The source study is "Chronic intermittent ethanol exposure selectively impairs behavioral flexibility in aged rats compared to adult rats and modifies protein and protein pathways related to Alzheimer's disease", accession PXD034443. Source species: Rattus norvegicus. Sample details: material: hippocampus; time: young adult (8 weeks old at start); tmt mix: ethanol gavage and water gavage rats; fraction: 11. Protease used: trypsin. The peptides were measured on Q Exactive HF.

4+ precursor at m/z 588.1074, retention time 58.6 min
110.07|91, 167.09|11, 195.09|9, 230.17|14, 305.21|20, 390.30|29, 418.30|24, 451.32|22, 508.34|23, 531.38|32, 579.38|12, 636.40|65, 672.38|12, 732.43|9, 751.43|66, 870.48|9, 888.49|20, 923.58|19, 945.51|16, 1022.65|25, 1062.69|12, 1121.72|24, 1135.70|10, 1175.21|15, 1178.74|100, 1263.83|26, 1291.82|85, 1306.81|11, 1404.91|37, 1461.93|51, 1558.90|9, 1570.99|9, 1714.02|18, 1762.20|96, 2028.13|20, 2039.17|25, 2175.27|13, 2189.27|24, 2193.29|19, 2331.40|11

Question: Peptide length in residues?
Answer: It has 15 residues.

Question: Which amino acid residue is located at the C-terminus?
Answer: K = lysine.

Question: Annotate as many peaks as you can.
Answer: y1 at 451.32, y2 at 508.34, y3 at 579.38, y4 at 636.40, y5 at 751.43, y6 at 888.49, y7 at 945.51, b3 at 923.58, b4 at 1022.65, b5 at 1121.72, b6 at 1178.74, b7 at 1291.82, b8 at 1404.91, b9 at 1461.93, b11 at 1714.02, a7 at 1263.83, precursor++ at 1175.21, int(GH-CO) at 167.09, int(GH) at 195.09, H immonium at 110.07, cleaved tag at 305.21

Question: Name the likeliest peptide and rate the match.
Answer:
1. (tmtpro)-K(tmtpro)GEVVGLLGHN(deam)GAGK(tmtpro), 99%